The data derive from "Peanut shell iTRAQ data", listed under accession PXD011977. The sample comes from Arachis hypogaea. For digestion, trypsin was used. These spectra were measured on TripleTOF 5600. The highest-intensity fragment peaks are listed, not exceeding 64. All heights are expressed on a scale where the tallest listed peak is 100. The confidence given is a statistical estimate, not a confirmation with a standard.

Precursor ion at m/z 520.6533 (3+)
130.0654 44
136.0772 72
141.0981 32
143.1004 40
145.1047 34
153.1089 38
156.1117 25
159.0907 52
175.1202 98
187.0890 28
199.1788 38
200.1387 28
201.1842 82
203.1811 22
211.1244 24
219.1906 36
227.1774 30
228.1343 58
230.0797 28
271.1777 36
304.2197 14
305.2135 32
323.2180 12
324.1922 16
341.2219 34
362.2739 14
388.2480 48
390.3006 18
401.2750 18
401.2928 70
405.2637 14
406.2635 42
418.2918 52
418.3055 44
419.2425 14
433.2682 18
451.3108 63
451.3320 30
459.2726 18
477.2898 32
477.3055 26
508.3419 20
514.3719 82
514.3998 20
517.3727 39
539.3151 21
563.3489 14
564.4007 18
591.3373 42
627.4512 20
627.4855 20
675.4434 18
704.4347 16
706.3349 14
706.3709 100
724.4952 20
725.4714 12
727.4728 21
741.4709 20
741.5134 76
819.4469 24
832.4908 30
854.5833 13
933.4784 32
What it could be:
1. [iTRAQ8plex]-TANDLNLLILR (confidence 99%)
Modifications: an iTRAQ 8-plex tag on the N-terminus; Formula: C62[13C]7H122N19[15N]O20; Monoisotopic mass: 1558.9349 Da; Error: +2.0 ppm; Share of listed intensity explained: 29%; Backbone bonds with an ion: 9 of 10; Precursor neutral mass: 1558.938 Da; Residues whose order the peaks leave open: none
Identified fragments:
130.0654 44 none
136.0772 72 none
141.0981 32 none
143.1004 40 none
145.1047 34 none
153.1089 38 none
156.1117 25 none
159.0907 52 none
175.1202 98 y1
187.0890 28 none
199.1788 38 none
200.1387 28 none
201.1842 82 none
203.1811 22 none
211.1244 24 none
219.1906 36 none
227.1774 30 none
228.1343 58 none
230.0797 28 none
271.1777 36 y2-NH3
304.2197 14 none
305.2135 32 whole tag
323.2180 12 none
324.1922 16 none
341.2219 34 none
362.2739 14 none
388.2480 48 none
390.3006 18 none
401.2750 18 none
401.2928 70 y3
405.2637 14 none
406.2635 42 b1
418.2918 52 none
418.3055 44 none
419.2425 14 none
433.2682 18 none
451.3108 63 none
451.3320 30 none
459.2726 18 none
477.2898 32 b2
477.3055 26 none
508.3419 20 none
514.3719 82 y4
514.3998 20 none
517.3727 39 none
539.3151 21 none
563.3489 14 a3
564.4007 18 none
591.3373 42 b3
627.4512 20 y5
627.4855 20 none
675.4434 18 none
704.4347 16 none
706.3349 14 none
706.3709 100 b4
724.4952 20 none
725.4714 12 none
727.4728 21 none
741.4709 20 none
741.5134 76 none
819.4469 24 b5
832.4908 30 none
854.5833 13 y7
933.4784 32 b6